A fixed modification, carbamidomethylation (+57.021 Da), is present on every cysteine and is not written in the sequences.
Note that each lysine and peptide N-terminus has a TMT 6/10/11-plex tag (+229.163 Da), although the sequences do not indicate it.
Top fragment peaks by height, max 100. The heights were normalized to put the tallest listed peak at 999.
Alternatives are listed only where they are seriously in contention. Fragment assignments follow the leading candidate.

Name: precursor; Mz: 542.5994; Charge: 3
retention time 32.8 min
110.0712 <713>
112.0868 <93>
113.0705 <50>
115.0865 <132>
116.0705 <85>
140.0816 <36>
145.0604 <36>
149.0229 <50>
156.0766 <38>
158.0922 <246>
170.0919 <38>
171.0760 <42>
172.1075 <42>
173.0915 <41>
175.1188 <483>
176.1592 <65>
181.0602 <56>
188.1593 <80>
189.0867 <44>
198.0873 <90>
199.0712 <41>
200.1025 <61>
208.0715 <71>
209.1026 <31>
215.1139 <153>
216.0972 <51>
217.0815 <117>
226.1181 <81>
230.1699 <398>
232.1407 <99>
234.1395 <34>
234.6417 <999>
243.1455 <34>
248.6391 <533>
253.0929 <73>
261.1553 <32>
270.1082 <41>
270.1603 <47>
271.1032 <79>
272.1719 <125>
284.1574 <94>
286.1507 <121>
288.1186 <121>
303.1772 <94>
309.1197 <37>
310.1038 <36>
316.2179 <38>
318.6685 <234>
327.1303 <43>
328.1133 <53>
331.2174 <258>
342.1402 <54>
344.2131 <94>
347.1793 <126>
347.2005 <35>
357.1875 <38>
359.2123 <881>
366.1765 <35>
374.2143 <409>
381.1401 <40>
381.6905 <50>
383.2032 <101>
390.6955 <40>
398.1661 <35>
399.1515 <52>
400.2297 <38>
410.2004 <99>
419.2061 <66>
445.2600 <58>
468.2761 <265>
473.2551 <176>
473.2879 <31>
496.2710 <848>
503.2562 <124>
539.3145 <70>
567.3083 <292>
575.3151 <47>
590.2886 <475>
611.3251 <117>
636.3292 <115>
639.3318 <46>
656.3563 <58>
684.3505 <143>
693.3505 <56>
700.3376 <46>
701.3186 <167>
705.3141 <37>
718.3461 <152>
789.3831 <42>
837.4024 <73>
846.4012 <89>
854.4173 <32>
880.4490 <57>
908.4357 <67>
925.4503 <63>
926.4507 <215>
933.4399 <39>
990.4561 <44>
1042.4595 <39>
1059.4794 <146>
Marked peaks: Imm-H = 110.0712 | Imm-R-NH3 = 112.0868 | GS internal = 145.0604 | y1-NH3 = 158.0922 | AQ-CO internal = 172.1075 | y1 = 175.1188 | SE-CO internal = 189.0867 | AS[-18.0106]G internal = 198.0873 | SE-H2O internal = 199.0712 | AQ internal = 200.1025 | HA internal = 209.1026 | y2-NH3 = 215.1139 | QS internal = 216.0972 | SE internal = 217.0815 | cleaved tag = 230.1699 | y2 = 232.1407 | b2²⁺ = 248.6391 | SEA-H2O internal = 270.1082 | S[-18.0106]GSG internal = 271.1032 | b3²⁺ = 284.1574 | y3-NH3 = 286.1507 | SEA internal = 288.1186 | y3 = 303.1772 | b4²⁺ = 318.6685 | a1 = 331.2174 | b5²⁺ = 347.1793 | y4-NH3 = 357.1875 | b1 = 359.2123 | y4 = 374.2143 | b6-H2O²⁺ = 381.6905 | b6²⁺ = 390.6955 | b7-H2O²⁺ = 410.2004 | b7²⁺ = 419.2061 | a2 = 468.2761 | b2 = 496.2710 | y5 = 503.2562 | a3 = 539.3145 | b3 = 567.3083 | y6 = 590.2886 | b4 = 636.3292 | b5 = 693.3505 | y7-H2O = 700.3376 | y7-NH3 = 701.3186 | y7 = 718.3461 | y8 = 789.3831 | b7 = 837.4024 | y9 = 846.4012 | a8 = 880.4490 | b8 = 908.4357 | y10 = 933.4399 | y11 = 990.4561 | y12-NH3 = 1042.4595 | y12 = 1059.4794
Candidate peptides:
  EHAS[-18.0106]GSGAQSEAAGR	90%
Modified residues: dehydration on S4 | Calculated monoisotopic mass: 1624.7756 Da | Backbone bonds with an ion: 14 of 14 | Organism: Homo sapiens | Residues whose order the peaks leave open: none

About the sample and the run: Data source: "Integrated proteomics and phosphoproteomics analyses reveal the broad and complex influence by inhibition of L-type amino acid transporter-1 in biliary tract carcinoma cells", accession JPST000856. Biological source: Homo sapiens. Sample conditions: strain: KKU-213; material: biliary tract cancer cells; extract: whole proteome. enzyme=trypsin. Tandem mass spectra were obtained on Q Exactive.